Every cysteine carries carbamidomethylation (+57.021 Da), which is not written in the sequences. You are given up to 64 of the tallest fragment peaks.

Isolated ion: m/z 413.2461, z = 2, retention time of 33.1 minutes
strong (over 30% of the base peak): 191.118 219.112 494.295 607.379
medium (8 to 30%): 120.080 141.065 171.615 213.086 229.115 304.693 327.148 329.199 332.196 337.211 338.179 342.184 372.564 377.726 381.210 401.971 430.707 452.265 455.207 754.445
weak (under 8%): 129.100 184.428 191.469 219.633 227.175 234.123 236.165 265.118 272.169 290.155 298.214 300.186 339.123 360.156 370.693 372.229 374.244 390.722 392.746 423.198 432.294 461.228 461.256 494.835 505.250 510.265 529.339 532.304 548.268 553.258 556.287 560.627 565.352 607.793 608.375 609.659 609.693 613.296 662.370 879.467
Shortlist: {"AFIISFK": "99%"}
PTMs: none
Formula: C42H64N8O9
Calculated monoisotopic mass: 824.4796 Da
Error: -2.4 ppm
Bonds covered: 5 of 6
From protein: Phosphopantothenate--cysteine ligase (PPCS, Q9HAB8)
Location: 225-231
Protein's organism: Homo sapiens
Residues the ladder does not order: F6-K7
Peak identities:
- 120.080: Imm-F
- 129.100: y_1-H2O
- 191.118: a_2
- 219.112: b_2
- 227.175: int. II
- 332.196: b_3
- 374.244: int. FII
- 377.726: y_6++
- 381.210: y_3
- 494.295: y_4
- 532.304: b_5
- 607.379: y_5
- 754.445: y_6

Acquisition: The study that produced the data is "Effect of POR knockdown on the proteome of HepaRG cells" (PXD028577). Sampled organism(s): Homo sapiens. Conditions of this sample: strain: HepaRG; material: differentiated HepaRG cells. The protein sample was treated with trypsin for digestion. Analysis was carried out on 6550 iFunnel Q-TOF LC/MS.